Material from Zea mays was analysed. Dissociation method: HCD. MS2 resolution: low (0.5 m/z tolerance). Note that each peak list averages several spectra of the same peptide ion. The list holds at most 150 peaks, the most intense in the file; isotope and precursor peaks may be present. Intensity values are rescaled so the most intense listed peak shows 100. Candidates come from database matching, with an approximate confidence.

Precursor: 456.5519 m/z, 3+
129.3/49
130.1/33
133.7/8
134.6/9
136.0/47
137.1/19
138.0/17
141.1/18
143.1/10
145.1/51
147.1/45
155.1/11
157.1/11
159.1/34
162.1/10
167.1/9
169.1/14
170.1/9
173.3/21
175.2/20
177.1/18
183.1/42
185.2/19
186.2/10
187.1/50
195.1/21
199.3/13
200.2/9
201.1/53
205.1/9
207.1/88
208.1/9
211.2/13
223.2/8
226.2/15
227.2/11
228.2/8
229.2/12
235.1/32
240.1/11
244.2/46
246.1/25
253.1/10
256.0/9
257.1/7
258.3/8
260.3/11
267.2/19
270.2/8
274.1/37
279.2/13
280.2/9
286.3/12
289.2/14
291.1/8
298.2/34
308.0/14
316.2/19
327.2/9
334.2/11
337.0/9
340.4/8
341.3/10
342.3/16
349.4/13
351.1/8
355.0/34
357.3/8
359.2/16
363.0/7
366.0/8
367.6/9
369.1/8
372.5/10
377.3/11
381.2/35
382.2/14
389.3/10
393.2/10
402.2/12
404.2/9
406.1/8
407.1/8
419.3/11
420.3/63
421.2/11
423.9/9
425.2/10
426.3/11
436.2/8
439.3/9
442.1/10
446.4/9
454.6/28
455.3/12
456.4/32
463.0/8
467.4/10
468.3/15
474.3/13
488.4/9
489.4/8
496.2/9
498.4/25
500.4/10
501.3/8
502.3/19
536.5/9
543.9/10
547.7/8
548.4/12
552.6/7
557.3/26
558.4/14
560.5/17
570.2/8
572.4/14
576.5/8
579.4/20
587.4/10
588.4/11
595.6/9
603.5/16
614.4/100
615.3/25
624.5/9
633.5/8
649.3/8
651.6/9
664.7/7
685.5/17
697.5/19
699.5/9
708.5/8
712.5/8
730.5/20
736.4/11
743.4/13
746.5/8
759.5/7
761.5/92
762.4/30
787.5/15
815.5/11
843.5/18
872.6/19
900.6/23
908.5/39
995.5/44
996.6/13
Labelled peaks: 147.1 [y1], 260.3 [y2], 420.3 [y3], 557.3 [y4], 614.4 [y5], 761.5 [y6], 381.2 [y6²⁺], 908.5 [y7], 995.5 [y8], 498.4 [y8²⁺], 145.1 [b2], 274.1 [b3], 402.2 [y3-H2O], 421.2 [y3 isotope], 615.3 [y5 isotope], 762.4 [y6 isotope], 996.6 [y8 isotope]
Match: SGEVSFFGHC[+57.0215]LK (0.99)
Modified residues: carbamidomethylation on C10 | Chemical formula: C61H90N16O18S | Monoisotopic mass: 1366.6340 Da | Bonds covered: 10 of 11 | Order not fixed by the main ion series: S1-G2